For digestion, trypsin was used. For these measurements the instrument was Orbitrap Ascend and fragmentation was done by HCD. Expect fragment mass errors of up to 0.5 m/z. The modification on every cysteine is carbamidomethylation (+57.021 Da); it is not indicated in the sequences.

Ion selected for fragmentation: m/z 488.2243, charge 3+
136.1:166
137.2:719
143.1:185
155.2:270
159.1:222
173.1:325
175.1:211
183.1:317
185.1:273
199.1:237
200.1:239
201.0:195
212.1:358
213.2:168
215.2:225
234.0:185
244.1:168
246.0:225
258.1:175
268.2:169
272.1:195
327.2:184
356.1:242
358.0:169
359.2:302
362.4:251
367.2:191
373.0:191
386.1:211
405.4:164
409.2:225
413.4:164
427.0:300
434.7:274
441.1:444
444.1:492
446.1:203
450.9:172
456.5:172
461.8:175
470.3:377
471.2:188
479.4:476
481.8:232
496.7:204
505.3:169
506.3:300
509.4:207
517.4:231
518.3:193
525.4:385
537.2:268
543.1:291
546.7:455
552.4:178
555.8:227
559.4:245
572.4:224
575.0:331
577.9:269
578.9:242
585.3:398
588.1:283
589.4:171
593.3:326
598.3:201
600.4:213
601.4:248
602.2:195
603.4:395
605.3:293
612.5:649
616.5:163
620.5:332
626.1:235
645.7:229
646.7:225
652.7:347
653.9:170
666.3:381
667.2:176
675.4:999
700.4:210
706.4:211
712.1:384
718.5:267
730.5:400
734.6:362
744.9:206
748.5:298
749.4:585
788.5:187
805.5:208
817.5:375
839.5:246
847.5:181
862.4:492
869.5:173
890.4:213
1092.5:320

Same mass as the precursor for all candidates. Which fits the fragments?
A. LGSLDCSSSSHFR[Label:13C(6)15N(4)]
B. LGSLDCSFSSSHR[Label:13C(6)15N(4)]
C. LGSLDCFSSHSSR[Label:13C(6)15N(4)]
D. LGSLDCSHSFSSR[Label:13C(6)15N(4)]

D
Compare the matched b and y ions: 10 for A, 11 for B, 13 for C and 16 for D.

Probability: 99%
What each peak is: 185.1 is y1; 272.1 is y2; 359.2 is y3; 506.3 is y4; 593.3 is y5; 730.5 is y6; 817.5 is y7; 409.2 is y7++; 1092.5 is y9; 546.7 is y9++; 603.4 is y10++; 675.4 is y12++; 258.1 is b3; 367.2 is b7++; 479.4 is b9++; 143.1 is a2